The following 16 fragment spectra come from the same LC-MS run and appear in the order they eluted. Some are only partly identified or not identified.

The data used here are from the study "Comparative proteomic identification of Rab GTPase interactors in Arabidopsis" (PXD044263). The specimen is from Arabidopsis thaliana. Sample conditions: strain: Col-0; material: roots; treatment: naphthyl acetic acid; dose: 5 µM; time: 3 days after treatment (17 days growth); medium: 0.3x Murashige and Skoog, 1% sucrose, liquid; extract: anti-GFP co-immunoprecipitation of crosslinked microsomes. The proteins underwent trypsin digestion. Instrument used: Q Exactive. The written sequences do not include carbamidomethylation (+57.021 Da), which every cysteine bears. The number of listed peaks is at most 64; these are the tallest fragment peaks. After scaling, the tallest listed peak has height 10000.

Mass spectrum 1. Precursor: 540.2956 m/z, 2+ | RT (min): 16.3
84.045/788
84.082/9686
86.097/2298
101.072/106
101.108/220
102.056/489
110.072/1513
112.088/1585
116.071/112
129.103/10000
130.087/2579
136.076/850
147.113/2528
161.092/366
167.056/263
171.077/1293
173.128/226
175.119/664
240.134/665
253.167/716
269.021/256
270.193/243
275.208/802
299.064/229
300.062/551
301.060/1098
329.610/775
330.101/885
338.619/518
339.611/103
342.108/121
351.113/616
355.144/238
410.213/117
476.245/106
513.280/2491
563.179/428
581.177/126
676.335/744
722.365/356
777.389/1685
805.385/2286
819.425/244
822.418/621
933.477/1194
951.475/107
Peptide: IRQDYEKK
Match probability: 99%
Other candidates: none
Mods: none | Backbone bonds with an ion: 5 of 7 | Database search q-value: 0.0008 | Source protein: V-type proton ATPase subunit E1 (VHA-E1, Q39258) | Observed mass: 1078.577 Da
Matched peaks: 129.10 is y1-H2O; 84.08 is imm(K-NH3); 130.09 is y1-NH3; 147.11 is y1; 513.28 is b4; 86.10 is imm(L/I); 805.39 is b6; 777.39 is a6; 112.09 is imm(R-NH3); 933.48 is b7; 136.08 is imm(Y); 275.21 is y2; 84.05 is imm(E-H2O); 676.34 is b5; 253.17 is b2-NH3; 102.06 is imm(E); 270.19 is b2; 101.11 is imm(K); 101.07 is imm(Q)

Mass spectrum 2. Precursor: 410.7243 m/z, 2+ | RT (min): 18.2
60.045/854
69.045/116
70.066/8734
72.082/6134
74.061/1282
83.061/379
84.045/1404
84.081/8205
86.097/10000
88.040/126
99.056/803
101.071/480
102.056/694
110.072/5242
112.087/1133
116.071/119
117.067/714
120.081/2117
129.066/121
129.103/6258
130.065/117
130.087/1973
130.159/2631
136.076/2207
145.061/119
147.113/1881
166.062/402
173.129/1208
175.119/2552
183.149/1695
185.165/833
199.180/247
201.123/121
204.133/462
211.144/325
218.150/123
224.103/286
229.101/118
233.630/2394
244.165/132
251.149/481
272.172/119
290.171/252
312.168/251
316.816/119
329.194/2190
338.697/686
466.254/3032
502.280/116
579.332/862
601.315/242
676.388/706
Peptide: GSPLHGPR
Match probability: 99%
Other candidates: none
Mods: none | Backbone bonds with an ion: 6 of 7 | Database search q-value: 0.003 | Observed mass: 819.434 Da
Matched peaks: 86.10 is imm(L/I); 70.07 is imm(P); 110.07 is imm(H); 466.25 is y4; 175.12 is y1; 233.63 is y4²⁺; 329.19 is y3; 183.15 is internal PL-CO; 112.09 is imm(R-NH3); 579.33 is y5; 60.05 is imm(S); 117.07 is a2; 676.39 is y6; 338.70 is y6²⁺; 251.15 is internal LH; 211.14 is internal PL; 224.10 is b3-H2O; 290.17 is y5²⁺; 312.17 is y3-NH3; 145.06 is b2; 272.17 is y2; 502.28 is internal PLHGP

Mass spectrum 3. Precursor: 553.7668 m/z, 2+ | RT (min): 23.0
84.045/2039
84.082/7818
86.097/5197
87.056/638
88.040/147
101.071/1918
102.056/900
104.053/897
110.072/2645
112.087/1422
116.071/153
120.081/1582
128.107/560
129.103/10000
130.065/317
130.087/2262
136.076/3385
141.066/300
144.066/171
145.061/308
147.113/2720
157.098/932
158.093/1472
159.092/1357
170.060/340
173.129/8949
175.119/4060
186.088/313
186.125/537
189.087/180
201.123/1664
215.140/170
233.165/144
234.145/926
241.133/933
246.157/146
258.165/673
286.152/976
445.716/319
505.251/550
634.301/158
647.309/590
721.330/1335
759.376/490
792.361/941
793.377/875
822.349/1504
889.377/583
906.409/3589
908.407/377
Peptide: TVNASECVAR
Match probability: 99%
Other candidates: none
Mods: only the fixed ones | Backbone bonds with an ion: 7 of 9 | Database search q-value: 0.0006 | Observed mass: 1105.519 Da
Matched peaks: 173.13 is a2; 175.12 is y1; 906.41 is y8; 84.05 is imm(E-H2O); 201.12 is b2; 158.09 is y1-NH3; 112.09 is imm(R-NH3); 721.33 is y6; 792.36 is y7; 102.06 is imm(E); 87.06 is imm(N); 889.38 is y8-NH3; 505.25 is y4; 634.30 is y5; 246.16 is y2

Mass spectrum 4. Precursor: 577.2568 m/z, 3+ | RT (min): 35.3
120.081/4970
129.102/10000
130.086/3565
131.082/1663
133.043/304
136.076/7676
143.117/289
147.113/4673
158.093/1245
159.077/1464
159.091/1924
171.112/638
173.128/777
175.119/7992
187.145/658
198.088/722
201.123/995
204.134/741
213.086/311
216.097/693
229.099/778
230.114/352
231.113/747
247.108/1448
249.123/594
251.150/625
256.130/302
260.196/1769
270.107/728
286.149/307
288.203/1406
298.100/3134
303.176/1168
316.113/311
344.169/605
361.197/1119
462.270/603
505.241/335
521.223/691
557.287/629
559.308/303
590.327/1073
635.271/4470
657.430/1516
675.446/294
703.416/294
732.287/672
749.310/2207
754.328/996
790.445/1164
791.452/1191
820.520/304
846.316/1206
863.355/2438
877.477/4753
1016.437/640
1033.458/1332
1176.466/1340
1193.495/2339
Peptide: ASGALHCGINNGGCWR
Match probability: 90%
Other candidates: none
Mods: only the fixed ones | Backbone bonds with an ion: 11 of 15 | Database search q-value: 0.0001 | Observed mass: 1728.749 Da
Matched peaks: 175.12 is y1; 635.27 is y5; 863.36 is y7; 1193.50 is y10; 749.31 is y6; 159.09 is imm(W); 131.08 is a2; 159.08 is b2; 1176.47 is y10-NH3; 1033.46 is y9; 158.09 is y1-NH3; 846.32 is y7-NH3; 361.20 is y2; 754.33 is b8; 198.09 is b3-H2O; 216.10 is b3; 521.22 is y3; 732.29 is y6-NH3; 1016.44 is y9-NH3; 344.17 is y2-NH3; 133.04 is imm(C(cam))

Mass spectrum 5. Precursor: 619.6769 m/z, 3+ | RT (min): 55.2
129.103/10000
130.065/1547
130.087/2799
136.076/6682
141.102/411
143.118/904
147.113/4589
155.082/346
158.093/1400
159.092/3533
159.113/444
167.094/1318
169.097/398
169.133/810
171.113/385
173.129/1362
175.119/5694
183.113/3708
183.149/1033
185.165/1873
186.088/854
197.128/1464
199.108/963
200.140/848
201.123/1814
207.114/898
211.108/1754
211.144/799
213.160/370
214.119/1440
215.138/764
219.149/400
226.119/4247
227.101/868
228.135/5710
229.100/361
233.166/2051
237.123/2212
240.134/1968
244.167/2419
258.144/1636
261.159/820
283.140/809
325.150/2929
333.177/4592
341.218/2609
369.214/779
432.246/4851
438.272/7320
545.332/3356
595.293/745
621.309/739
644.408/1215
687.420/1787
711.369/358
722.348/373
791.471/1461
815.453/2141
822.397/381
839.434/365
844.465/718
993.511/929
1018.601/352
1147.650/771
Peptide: LNAGPEKEVQFVIVGEK
Match probability: 99%
Other candidates: none
Mods: none | Backbone bonds with an ion: 9 of 16 | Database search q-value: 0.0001 | Observed mass: 1856.009 Da
Matched peaks: 129.10 is y1-H2O; 228.14 is b2; 432.25 is y4; 333.18 is y3; 147.11 is y1; 226.12 is internal AGP; 545.33 is y5; 130.09 is y1-NH3; 815.45 is y15²⁺; 211.11 is b2-NH3; 258.14 is y2-H2O; 791.47 is y7; 167.09 is y3²⁺; 644.41 is y6; 200.14 is a2; 1147.65 is y10; 822.40 is b8-NH3; 839.43 is b8; 711.37 is internal PEKEVQ; 1018.60 is y9

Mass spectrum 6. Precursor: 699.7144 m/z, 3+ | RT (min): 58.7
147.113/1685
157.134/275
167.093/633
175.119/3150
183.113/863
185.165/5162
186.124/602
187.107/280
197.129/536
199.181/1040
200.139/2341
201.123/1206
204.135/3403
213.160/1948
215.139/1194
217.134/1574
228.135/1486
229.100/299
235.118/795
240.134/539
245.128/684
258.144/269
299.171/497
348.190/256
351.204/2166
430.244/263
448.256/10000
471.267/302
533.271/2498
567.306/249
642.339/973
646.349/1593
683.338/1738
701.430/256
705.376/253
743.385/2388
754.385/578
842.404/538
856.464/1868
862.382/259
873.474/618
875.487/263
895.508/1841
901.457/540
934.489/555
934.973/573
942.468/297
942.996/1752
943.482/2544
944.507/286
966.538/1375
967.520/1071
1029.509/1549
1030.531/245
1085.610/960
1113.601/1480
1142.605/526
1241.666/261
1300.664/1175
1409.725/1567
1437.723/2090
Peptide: VLSNIRPDAFQLTGHPFGK
Match probability: 99%
Other candidates: none
Mods: none | Backbone bonds with an ion: 11 of 18 | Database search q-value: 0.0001 | Observed mass: 2096.121 Da
Matched peaks: 448.26 is y4; 185.17 is a2; 204.14 is y2; 743.39 is y7; 200.14 is internal NI-CO; 351.20 is y3; 213.16 is b2; 856.46 is y8; 895.51 is b8; 943.00 is y17²⁺; 147.11 is y1; 217.13 is internal PF-CO; 228.14 is internal NI; 1113.60 is b10; 966.54 is b9; 201.12 is internal LS; 215.14 is internal LT; 642.34 is y6; 1085.61 is a10; 183.11 is internal LS-H2O; 235.12 is internal HP; 245.13 is internal PF; 186.12 is y2-H2O; 197.13 is internal LT-H2O; 471.27 is internal SNIR; 187.11 is y2-NH3; 430.24 is y4-H2O; 1241.67 is b11

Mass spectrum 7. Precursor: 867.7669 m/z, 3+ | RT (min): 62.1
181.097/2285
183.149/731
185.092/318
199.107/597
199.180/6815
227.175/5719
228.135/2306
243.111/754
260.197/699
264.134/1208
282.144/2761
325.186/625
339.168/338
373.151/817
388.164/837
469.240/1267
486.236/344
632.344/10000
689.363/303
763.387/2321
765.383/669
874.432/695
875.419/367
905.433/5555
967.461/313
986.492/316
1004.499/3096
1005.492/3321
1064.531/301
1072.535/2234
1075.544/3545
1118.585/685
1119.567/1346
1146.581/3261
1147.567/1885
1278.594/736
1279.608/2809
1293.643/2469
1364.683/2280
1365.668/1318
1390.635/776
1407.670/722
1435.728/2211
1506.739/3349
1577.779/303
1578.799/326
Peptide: SAPTTPINQNAAAAFAAVSEEERQK
Match probability: 99%
Other candidates: none
Mods: none | Backbone bonds with an ion: 12 of 24 | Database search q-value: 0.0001 | Observed mass: 2600.279 Da
Matched peaks: 905.43 is y7; 1075.54 is y9; 1506.74 is y14; 1146.58 is y10; 1004.50 is y8; 1293.64 is y11; 228.14 is a3; 1364.68 is y12; 1072.54 is y20²⁺; 1435.73 is y13; 765.38 is b8-NH3; 325.19 is internal PIN; 339.17 is b4-H2O; 986.49 is y8-H2O; 967.46 is y18²⁺; 689.36 is y5; 1577.78 is y15
Further peaks fit a co-eluting peptide: IIVQCLNQMPSGMIK/2 at m/z 866.45, with 227.18 is b2; 260.20 is y2; 632.34 is y6; 763.39 is y7; 1005.49 is y9; 1278.59 is y11

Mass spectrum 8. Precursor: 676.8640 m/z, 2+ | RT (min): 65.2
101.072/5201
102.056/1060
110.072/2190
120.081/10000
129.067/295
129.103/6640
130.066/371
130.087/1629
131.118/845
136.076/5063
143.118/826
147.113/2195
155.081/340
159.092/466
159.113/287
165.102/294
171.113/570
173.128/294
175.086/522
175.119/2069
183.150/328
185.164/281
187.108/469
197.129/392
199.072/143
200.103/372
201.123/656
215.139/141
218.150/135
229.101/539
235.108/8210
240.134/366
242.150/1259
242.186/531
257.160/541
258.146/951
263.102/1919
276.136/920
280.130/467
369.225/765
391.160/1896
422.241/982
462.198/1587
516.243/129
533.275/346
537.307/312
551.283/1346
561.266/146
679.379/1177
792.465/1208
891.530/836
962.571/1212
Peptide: DFQAVLKEFQK
Match probability: 99%
Other candidates: none
Mods: none | Backbone bonds with an ion: 8 of 10 | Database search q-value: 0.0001 | Observed mass: 1351.713 Da
Matched peaks: 120.08 is imm(F); 235.11 is a2; 129.10 is y1-H2O; 101.07 is imm(Q); 147.11 is y1; 263.10 is b2; 391.16 is b3; 130.09 is y1-NH3; 462.20 is b4; 551.28 is y4; 962.57 is y8; 792.47 is y6; 679.38 is y5; 102.06 is imm(E); 422.24 is y3; 258.15 is y2-NH3; 276.14 is internal FQ; 891.53 is y7; 143.12 is internal AV-CO; 171.11 is internal AV; 257.16 is y2-H2O; 242.19 is internal LK; 200.10 is internal QA; 533.28 is y4-H2O; 537.31 is y9-NH3²⁺; 561.27 is b5

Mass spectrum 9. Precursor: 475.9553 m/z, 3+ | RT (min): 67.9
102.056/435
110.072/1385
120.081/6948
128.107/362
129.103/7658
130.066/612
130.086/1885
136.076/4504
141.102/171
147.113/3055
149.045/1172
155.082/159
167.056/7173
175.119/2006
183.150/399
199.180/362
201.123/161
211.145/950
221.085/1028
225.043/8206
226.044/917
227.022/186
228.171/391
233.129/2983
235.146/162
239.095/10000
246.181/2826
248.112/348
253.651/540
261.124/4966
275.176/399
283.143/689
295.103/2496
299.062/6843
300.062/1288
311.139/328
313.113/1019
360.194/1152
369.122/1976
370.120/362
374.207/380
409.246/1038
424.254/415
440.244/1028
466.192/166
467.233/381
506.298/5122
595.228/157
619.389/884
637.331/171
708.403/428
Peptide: VKYFLGVLPYVK
Match probability: 99%
Other candidates: none
Mods: none | Backbone bonds with an ion: 7 of 11 | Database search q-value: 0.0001 | Source protein: Alkaline ceramidase (ACER, Q94IB9) | Observed mass: 1424.844 Da
Matched peaks: 129.10 is y1-H2O; 120.08 is imm(F); 506.30 is y4; 136.08 is imm(Y); 147.11 is y1; 246.18 is y2; 130.09 is y1-NH3; 360.19 is internal PYV; 409.25 is y3; 211.15 is b2-NH3; 619.39 is y5; 253.65 is y4²⁺; 708.40 is b6; 228.17 is b2; 374.21 is b3-NH3

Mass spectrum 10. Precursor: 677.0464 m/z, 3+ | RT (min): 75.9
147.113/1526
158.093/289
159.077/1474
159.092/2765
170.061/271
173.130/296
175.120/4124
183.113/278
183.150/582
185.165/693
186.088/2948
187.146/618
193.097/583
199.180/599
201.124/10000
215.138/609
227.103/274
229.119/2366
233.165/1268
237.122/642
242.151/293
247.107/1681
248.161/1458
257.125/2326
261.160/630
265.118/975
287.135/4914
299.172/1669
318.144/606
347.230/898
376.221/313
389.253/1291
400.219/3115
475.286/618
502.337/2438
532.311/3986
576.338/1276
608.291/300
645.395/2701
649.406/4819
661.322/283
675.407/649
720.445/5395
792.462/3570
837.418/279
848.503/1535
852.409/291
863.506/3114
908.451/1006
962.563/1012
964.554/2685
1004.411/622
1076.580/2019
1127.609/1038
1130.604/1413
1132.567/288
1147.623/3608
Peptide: SAQLIGQAIANNQAFLTLR
Match probability: 50%
Other candidates: SAQLIGQAIANNQAFITLR, probability 50%
Mass alone cannot separate the I and L versions.
Observed mass: 2028.117 Da
Matched peaks under the best match: 720.45 is y6; 287.14 is b3; 649.41 is y5; 175.12 is y1; 1147.62 is y10; 400.22 is b4; 502.34 is y4; 257.13 is internal GQA; 1076.58 is y9; 299.17 is internal IGQ; 848.50 is y7; 159.08 is b2; 1130.60 is y10-NH3; 389.25 is y3; 158.09 is y1-NH3

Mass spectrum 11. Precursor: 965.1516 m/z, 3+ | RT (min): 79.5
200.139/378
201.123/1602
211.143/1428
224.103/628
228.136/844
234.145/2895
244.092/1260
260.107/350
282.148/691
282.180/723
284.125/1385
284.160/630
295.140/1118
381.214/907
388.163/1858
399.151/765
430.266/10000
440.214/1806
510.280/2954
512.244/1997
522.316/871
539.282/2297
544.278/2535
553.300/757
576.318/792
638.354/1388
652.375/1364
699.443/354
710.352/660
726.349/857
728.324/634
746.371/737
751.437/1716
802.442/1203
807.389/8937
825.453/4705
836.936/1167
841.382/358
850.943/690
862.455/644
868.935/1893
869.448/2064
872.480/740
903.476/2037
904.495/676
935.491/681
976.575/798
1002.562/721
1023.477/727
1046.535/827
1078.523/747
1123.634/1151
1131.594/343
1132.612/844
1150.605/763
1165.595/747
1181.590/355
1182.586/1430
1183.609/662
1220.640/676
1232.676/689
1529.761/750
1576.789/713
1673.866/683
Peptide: IPADGVVVWGSSYVNESMVTGESVPVSK
Match probability: 90%
Other candidates: none
Mods: none | Backbone bonds with an ion: 11 of 27 | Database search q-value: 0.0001 | Observed mass: 2892.433 Da
Matched peaks: 430.27 is y4; 234.15 is y2; 539.28 is internal PADGVV; 903.48 is y9; 440.21 is internal PADGV; 751.44 is b8; 211.14 is b2; 284.13 is internal PAD; 652.38 is b7; 244.09 is internal ADG; 802.44 is y8; 1150.61 is b12-H2O; 553.30 is b6; 282.18 is b3; 1002.56 is y10; 1220.64 is y12; 284.16 is internal SVP

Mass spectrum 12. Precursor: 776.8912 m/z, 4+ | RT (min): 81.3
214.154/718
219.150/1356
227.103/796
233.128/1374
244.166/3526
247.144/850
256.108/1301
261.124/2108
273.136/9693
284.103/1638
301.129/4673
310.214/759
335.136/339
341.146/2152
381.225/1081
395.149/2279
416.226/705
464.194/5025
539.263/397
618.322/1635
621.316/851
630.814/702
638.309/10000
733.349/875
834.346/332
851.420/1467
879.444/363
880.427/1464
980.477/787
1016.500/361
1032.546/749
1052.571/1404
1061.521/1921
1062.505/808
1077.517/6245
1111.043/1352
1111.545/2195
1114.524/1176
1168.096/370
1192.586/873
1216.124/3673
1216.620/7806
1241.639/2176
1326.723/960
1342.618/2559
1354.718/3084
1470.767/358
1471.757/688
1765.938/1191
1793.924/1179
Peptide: NWYPIPLVFCRPWGQLPENVPCHPK
Match probability: 90%
Other candidates: none
Mods: only the fixed ones | Backbone bonds with an ion: 10 of 24 | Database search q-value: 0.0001 | Observed mass: 3103.536 Da
Matched peaks: 638.31 is y5; 273.14 is a2; 1216.62 is y20²⁺ M+1; 1077.52 is y9; 464.19 is b3; 301.13 is b2; 1216.12 is y20²⁺; 244.17 is y2; 395.15 is internal PCH; 1111.55 is y18²⁺ M+1; 341.15 is internal PEN; 261.12 is internal YP; 1061.52 is y17²⁺; 284.10 is b2-NH3; 851.42 is y7; 233.13 is internal YP-CO; 219.15 is internal VF-CO; 1111.04 is y18²⁺; 381.23 is y3; 247.14 is internal VF; 227.10 is internal PE; 310.21 is internal PLV; 539.26 is y9²⁺

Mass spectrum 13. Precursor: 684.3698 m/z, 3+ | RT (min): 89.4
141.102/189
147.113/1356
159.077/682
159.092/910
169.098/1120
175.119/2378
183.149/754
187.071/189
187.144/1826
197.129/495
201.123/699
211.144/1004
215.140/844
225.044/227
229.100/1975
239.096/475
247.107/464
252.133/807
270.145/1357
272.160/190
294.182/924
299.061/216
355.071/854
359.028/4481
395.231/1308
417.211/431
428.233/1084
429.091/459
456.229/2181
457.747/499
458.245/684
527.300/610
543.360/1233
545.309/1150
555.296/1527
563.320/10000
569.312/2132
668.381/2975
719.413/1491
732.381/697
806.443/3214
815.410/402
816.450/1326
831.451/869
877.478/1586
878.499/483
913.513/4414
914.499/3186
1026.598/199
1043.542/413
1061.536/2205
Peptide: VPGMGLIYTELASGVPATFK
Match probability: 99%
Other candidates: none
Mods: none | Backbone bonds with an ion: 12 of 19 | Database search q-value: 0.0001 | Observed mass: 2050.088 Da
Matched peaks: 563.32 is y5; 806.44 is y8; 668.38 is b7; 1061.54 is b10; 456.23 is internal PGMGL; 569.31 is internal PGMGLI; 877.48 is y9; 555.30 is b6; 719.41 is y7; 270.15 is internal PAT; 147.11 is y1; 395.23 is y3; 545.31 is y5-H2O; 169.10 is internal PA; 294.18 is y2; 831.45 is b8; 252.13 is internal PAT-H2O; 159.08 is internal AS; 527.30 is a6; 197.13 is b2; 417.21 is internal PATF; 272.16 is internal LAS; 141.10 is internal PA-CO

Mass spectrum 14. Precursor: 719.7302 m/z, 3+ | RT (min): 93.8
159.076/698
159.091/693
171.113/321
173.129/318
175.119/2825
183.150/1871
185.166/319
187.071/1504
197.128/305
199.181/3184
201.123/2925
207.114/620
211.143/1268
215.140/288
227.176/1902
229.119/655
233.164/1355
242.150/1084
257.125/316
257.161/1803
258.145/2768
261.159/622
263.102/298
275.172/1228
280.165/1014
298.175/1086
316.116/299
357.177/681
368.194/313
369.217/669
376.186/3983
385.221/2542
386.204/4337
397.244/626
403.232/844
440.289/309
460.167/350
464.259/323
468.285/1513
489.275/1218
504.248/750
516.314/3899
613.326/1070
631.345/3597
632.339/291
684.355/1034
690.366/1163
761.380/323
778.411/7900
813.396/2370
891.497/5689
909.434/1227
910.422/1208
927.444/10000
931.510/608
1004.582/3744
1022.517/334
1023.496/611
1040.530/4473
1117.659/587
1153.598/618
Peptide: APSIVTDENILLLFDIQQK
Match probability: 98%
Other candidates: none
Mods: none | Backbone bonds with an ion: 13 of 18 | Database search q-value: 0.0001 | Observed mass: 2156.169 Da
Matched peaks: 927.44 is b9; 778.41 is y6; 891.50 is y7; 1040.53 is b10; 386.20 is y3-NH3; 376.19 is internal LFD; 516.31 is y4; 1004.58 is y8; 631.35 is y5; 199.18 is internal IL-CO; 201.12 is internal SI; 258.15 is y2-NH3; 385.22 is y3-H2O; 813.40 is b8; 227.18 is internal IL; 257.16 is y2-H2O; 468.29 is b5; 233.16 is internal LF-CO; 275.17 is y2; 909.43 is b9-H2O; 489.28 is internal LLFD; 910.42 is b9-NH3; 298.18 is internal PSI; 242.15 is internal IQ; 613.33 is y5-H2O; 684.36 is b7; 280.17 is internal PSI-H2O; 403.23 is y3; 504.25 is internal FDIQ; 357.18 is internal ENI; 369.22 is b4; 229.12 is internal DI; 397.24 is internal PSIV; 261.16 is internal LF; 1153.60 is b11; 1023.50 is b10-NH3; 1117.66 is y9; 460.17 is internal TDEN; 1022.52 is b10-H2O; 761.38 is y6-NH3; 173.13 is internal SI-CO; 257.13 is internal QQ; 440.29 is a5; 263.10 is internal FD

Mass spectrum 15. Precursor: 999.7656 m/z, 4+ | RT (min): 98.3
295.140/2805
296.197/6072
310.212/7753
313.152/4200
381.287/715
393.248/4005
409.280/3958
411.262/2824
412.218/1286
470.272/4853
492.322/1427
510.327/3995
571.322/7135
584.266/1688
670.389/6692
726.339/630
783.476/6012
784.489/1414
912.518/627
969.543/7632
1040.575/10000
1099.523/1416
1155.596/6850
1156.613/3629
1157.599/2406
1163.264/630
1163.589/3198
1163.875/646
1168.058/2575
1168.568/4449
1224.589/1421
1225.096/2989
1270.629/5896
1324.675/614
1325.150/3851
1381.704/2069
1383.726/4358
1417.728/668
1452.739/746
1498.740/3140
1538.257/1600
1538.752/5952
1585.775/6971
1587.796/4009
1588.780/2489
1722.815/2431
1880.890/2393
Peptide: VPVLTPSQVGDAALSILHSMVSAHSDLDDAGEIVTPTPR
Match probability: 99%
Other candidates: none
Mods: none | Backbone bonds with an ion: 23 of 38 | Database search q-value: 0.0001 | Source protein: DnaJ homolog subfamily C GRV2 (GRV2, F4IVL6) | Observed mass: 3995.033 Da
Matched peaks: 1040.58 is y10; 310.21 is internal PVL; 969.54 is y9; 571.32 is y5; 1585.78 is y15; 1155.60 is y11; 670.39 is y6; 296.20 is b3; 783.48 is y7; 1270.63 is y12; 470.27 is y4; 1168.57 is y22²⁺ M+1; 1383.73 is y13; 313.15 is internal PSQ; 1587.80 is y31²⁺; 510.33 is b5; 409.28 is b4; 1498.74 is y14; 1225.10 is y23²⁺ M+1; 411.26 is internal PVLT; 295.14 is internal PSQ-H2O; 1168.06 is y22²⁺; 1722.82 is y16; 1880.89 is y18; 584.27 is internal PSQVGD; 1538.26 is y30²⁺; 492.32 is b5-H2O; 1224.59 is y23²⁺; 1099.52 is y21²⁺; 412.22 is internal PSQV; 381.29 is a4; 912.52 is y8; 1324.68 is y25²⁺

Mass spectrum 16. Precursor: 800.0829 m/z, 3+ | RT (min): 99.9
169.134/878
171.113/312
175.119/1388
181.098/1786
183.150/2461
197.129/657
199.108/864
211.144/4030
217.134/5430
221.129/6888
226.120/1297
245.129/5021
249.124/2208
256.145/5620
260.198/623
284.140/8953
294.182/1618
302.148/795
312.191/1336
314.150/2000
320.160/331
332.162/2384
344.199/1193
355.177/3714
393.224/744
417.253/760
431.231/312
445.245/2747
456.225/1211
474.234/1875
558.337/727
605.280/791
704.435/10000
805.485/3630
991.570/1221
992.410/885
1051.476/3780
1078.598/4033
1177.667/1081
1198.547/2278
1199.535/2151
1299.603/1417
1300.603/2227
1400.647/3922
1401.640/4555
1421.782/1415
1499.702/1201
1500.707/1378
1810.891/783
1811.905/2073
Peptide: TFATAMPWAPFVSWTPSFLLK
Match probability: 90%
Other candidates: none
Mods: none | Backbone bonds with an ion: 9 of 20 | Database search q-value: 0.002 | Observed mass: 2397.227 Da
Matched peaks: 704.44 is y6; 221.13 is a2; 1078.60 is y9; 355.18 is internal PWA; 805.49 is y7; 445.25 is internal PSFL; 332.16 is internal PSF; 249.12 is b2; 314.15 is internal PSF-H2O; 474.23 is b5-H2O; 1421.78 is y12; 991.57 is y8; 344.20 is internal PFV; 1177.67 is y10; 302.15 is b3-H2O; 605.28 is b6-H2O; 260.20 is y2; 320.16 is b3; 431.23 is internal PFVS